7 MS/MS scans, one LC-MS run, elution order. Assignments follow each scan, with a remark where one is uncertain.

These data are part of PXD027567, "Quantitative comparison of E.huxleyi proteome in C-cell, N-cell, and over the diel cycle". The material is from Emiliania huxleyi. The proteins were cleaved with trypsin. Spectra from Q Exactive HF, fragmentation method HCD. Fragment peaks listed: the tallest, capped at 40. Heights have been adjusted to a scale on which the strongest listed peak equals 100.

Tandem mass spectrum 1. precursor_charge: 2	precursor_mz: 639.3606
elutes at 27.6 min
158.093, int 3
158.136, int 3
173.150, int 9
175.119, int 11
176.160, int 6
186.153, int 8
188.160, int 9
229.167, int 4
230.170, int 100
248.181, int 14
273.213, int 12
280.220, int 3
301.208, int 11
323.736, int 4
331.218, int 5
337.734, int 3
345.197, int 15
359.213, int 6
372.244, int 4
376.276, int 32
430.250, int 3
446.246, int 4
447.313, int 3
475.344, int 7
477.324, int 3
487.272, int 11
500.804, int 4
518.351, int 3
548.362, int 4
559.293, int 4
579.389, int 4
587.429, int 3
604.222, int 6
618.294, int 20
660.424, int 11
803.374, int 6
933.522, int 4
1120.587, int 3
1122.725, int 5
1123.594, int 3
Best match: [TMT6plex]-EAEQNTK[TMT6plex], tentative, 60%
Peak labels: 230.170 -> tag ion, 331.218 -> a1, 359.213 -> b1, 376.276 -> y1, 430.250 -> b2, 477.324 -> y2, 559.293 -> b3

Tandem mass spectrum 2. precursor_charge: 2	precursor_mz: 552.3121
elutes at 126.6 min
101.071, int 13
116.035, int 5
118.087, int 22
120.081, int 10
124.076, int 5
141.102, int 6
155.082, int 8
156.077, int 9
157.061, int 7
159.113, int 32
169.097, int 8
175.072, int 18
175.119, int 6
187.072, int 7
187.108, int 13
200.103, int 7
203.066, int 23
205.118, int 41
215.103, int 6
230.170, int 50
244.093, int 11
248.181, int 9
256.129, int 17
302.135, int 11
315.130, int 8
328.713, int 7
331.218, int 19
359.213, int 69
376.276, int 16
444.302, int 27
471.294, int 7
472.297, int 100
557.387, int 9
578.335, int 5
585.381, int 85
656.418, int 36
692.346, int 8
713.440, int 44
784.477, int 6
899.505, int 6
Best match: [TMT6plex]-EIIAGADSV, firm, 99%
Matched intensity: 77%; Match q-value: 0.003; Protein: F-ATPase gamma subunit (ATPase, R1DKU4); Protein's organism: Emiliania huxleyi; Termini: one end was not made by the enzyme
Peak labels: 118.087 -> y1, 175.072 -> int. DS-CO, 187.072 -> int. AD, 187.108 -> y2-H2O, 200.103 -> int. AGA, 203.066 -> int. DS, 205.118 -> y2, 230.170 -> tag ion, 244.093 -> int. GAD, 302.135 -> y3-H2O, 315.130 -> int. AGAD, 331.218 -> a1, 359.213 -> b1, 444.302 -> a2, 472.297 -> b2, 557.387 -> a3, 585.381 -> b3, 656.418 -> b4, 713.440 -> b5, 784.477 -> b6, 899.505 -> b7

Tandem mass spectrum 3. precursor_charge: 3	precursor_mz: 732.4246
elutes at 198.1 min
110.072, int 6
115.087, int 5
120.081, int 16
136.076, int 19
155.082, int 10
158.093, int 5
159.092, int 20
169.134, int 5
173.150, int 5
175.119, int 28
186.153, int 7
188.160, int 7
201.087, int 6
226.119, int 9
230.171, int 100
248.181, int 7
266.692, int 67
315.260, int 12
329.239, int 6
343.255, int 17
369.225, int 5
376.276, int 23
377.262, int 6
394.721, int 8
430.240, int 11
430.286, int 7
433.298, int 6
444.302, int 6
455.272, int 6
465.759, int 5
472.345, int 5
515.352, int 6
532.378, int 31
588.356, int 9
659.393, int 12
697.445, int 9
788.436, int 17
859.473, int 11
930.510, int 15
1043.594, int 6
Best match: [TMT6plex]-LTSGAEAALLEYVDK[TMT6plex]R isolated at M+1, firm, 99%
Matched intensity: 66%; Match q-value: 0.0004; Protein: CbbX (cbbx, Q4G379); Protein's organism: Emiliania huxleyi
Peak labels: 136.076 -> imm. Y, 158.093 -> y1-NH3, 175.119 -> y1, 201.087 -> int. AE, 230.171 -> tag ion, 266.692 -> y2 2+, 315.260 -> a1, 343.255 -> b1, 444.302 -> b2, 455.272 -> y5 2+, 515.352 -> y2-NH3, 532.378 -> y2, 588.356 -> b4, 659.393 -> b5, 788.436 -> b6, 859.473 -> b7, 930.510 -> b8, 1043.594 -> b9

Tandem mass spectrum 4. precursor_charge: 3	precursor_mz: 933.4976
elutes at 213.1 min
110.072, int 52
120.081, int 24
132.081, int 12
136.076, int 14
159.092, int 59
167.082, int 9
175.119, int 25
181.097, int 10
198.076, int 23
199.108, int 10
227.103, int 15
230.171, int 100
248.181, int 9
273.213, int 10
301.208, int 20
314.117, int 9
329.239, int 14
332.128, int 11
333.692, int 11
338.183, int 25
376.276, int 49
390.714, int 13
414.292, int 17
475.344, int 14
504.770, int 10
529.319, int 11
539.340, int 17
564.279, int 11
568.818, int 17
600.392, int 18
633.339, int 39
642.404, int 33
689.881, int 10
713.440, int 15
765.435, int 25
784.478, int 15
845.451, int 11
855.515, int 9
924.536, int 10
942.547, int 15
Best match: [TMT6plex]-ALLDAAASHGELLWQM[Oxidation]PLAPEYR isolated at M+1, good, 95%
Matched intensity: 65%; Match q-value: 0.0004
Peak labels: 110.072 -> imm. H, 136.076 -> imm. Y, 159.092 -> imm. W, 175.119 -> y1, 199.108 -> int. PE-CO, 227.103 -> int. PE, 230.171 -> tag ion, 273.213 -> a1, 301.208 -> b1, 338.183 -> y2, 414.292 -> b2, 564.279 -> y4, 568.818 -> b10 2+, 633.339 -> b11 2+, 642.404 -> b4, 689.881 -> b12 2+, 713.440 -> b5, 784.478 -> b6, 845.451 -> y7, 855.515 -> b7, 924.536 -> b8-H2O, 942.547 -> b8

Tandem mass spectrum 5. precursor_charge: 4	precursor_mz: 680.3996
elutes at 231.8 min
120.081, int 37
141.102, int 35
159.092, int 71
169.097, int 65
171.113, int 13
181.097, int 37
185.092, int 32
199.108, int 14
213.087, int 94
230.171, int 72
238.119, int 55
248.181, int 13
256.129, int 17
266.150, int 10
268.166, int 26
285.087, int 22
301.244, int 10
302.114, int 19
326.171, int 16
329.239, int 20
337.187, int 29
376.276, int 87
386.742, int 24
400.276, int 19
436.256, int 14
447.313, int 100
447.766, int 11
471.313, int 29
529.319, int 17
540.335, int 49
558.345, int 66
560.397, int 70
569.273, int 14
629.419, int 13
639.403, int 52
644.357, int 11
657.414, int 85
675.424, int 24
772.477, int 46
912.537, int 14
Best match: [TMT6plex]-VAASVPTGLPAPAVWDAIPDIAK[TMT6plex] isolated at M+1, firm, 99%
Matched intensity: 92%; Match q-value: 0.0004
Peak labels: 141.102 -> int. PA-CO, 159.092 -> imm. W, 169.097 -> int. PA, 171.113 -> int. GL, 181.097 -> int. PT-H2O, 185.092 -> int. PD-CO, 199.108 -> int. PT, 213.087 -> int. PD, 230.171 -> tag ion, 238.119 -> int. PTG-H2O, 256.129 -> int. PTG, 266.150 -> int. PAP, 268.166 -> int. GLP, 301.244 -> a1, 302.114 -> int. WD, 326.171 -> int. IPD, 329.239 -> b1, 337.187 -> int. PAPA, 376.276 -> y1, 386.742 -> y5 2+, 400.276 -> b2, 436.256 -> int. PAPAV, 447.313 -> y2, 471.313 -> b3, 540.335 -> b4-H2O, 558.345 -> b4, 560.397 -> y3, 569.273 -> int. PAVWD, 629.419 -> a5, 639.403 -> b5-H2O, 657.414 -> b5, 675.424 -> y4, 772.477 -> y5, 912.537 -> b8

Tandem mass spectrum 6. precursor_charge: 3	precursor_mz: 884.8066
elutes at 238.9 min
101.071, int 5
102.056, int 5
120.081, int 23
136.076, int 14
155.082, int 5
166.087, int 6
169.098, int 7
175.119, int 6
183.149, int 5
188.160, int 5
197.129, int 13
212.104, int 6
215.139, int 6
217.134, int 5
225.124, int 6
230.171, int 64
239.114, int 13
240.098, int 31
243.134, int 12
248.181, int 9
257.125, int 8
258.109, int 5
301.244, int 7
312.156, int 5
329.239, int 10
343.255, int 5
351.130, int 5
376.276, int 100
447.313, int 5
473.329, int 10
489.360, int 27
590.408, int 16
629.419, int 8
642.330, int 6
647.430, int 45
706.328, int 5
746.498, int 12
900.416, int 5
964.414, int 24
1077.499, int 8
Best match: [TMT6plex]-VM[Oxidation]DDEELEQQLESLVGTLK[TMT6plex] isolated at M+2, firm, 99%
Matched intensity: 76%; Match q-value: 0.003; Protein: Costars domain-containing protein (EHUX00137_LOCUS5766, R1DVY4); Protein's organism: Emiliania huxleyi
Peak labels: 101.071 -> imm. Q, 102.056 -> imm. E, 197.129 -> int. TL-H2O, 215.139 -> int. TL, 225.124 -> int. EL-H2O, 230.171 -> tag ion, 240.098 -> int. EQ-H2O, 243.134 -> int. EL, 257.125 -> int. QQ, 258.109 -> int. EQ, 301.244 -> a1, 329.239 -> b1, 376.276 -> y1, 489.360 -> y2, 590.408 -> y3, 629.419 -> y4-H2O, 642.330 -> b4-CH4SO, 647.430 -> y4, 706.328 -> b4, 746.498 -> y5, 900.416 -> b6-CH4SO, 964.414 -> b6, 1077.499 -> b7

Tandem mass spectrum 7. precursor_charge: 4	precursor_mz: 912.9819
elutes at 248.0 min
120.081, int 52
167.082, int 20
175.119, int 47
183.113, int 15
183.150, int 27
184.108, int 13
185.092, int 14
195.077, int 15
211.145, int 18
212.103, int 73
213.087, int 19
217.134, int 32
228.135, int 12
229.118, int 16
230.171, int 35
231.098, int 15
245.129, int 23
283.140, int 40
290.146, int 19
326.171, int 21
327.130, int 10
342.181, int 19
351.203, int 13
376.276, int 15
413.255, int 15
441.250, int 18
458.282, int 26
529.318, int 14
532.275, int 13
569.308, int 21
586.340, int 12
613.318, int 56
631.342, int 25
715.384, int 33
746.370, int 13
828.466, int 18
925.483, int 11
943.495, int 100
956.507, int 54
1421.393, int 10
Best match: [TMT6plex]-IDAGEIDPNALETEVIDPPFVQVPLDVLEDR isolated at M+1, good, 90%
Matched intensity: 84%; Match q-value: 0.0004; Protein: magnesium chelatase (EMIHUDRAFT_420555, R1BIU3); Protein's organism: Emiliania huxleyi
Peak labels: 120.081 -> imm. F, 175.119 -> y1, 183.150 -> int. PL-CO, 184.108 -> int. PN-CO, 185.092 -> int. DP-CO, 211.145 -> int. PL, 212.103 -> int. PN, 213.087 -> int. DP, 217.134 -> int. PF-CO, 228.135 -> int. VQ, 229.118 -> int. ID, 230.171 -> tag ion, 231.098 -> int. ET, 245.129 -> int. PF, 283.140 -> int. PNA, 290.146 -> y2, 326.171 -> int. IDP, 327.130 -> int. DPN, 342.181 -> int. PPF, 441.250 -> int. PPFV, 458.282 -> b2, 529.318 -> b3, 532.275 -> y4, 569.308 -> int. PPFVQ, 586.340 -> b4, 631.342 -> y5, 715.384 -> b5, 746.370 -> y6, 828.466 -> b6, 925.483 -> b7-H2O, 943.495 -> b7, 956.507 -> y8